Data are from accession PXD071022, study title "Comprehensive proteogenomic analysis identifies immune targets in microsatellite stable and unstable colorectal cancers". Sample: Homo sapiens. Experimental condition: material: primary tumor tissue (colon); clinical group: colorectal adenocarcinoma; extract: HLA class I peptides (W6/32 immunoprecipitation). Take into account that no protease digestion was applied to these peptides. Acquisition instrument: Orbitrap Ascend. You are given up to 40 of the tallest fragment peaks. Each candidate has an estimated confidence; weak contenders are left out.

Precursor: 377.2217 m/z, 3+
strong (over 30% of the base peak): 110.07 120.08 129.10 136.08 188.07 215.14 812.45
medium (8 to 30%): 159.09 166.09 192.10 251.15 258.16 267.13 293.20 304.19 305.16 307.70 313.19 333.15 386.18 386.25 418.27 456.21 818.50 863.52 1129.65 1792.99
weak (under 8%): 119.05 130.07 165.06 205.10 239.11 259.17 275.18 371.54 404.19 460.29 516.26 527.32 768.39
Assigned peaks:
120.08	Imm-F
110.07	Imm-H
1129.65	precursor
863.52	b7
386.25	b3
386.18	y3-H2O
166.09	y1
258.16	b2
267.13	y2
371.54	precursor-NH3^3
404.19	y3
First choice: RTKQVLHTF [99%]
From protein: Fibronectin type III and SPRY domain-containing protein 1 (FSD1, Q9BTV5); Position in protein: 439-447; Organism: Homo sapiens; Precursor neutral mass: 1128.643 Da; Order taken from the database: R1-T2, Q4-L6